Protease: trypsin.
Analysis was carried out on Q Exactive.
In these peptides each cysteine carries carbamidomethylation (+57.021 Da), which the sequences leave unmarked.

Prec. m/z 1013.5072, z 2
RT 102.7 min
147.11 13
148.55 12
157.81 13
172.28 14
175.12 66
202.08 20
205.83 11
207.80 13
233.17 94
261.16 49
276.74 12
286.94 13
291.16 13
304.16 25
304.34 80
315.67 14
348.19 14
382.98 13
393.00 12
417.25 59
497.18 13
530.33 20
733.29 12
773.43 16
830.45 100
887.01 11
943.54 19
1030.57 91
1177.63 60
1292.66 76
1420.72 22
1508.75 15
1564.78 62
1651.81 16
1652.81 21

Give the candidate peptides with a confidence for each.
LFNSGSQDFSLGGWLLER [high, 99%]

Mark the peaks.
mz,ion
175.12,y(1)
202.08,NS internal
233.17,a(2)
261.16,b(2)
304.16,y(2)
417.25,y(3)
530.33,y(4)
773.43,y(6)
830.45,y(7)
943.54,y(8)
1030.57,y(9)
1177.63,y(10)
1292.66,y(11)
1420.72,y(12)
1564.78,y(14)
1651.81,y(15)
1652.81,y(15) isotope

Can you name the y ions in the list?
y1, y2, y3, y4, y6, y7, y8, y9, y10, y11, y12, y14 and y15.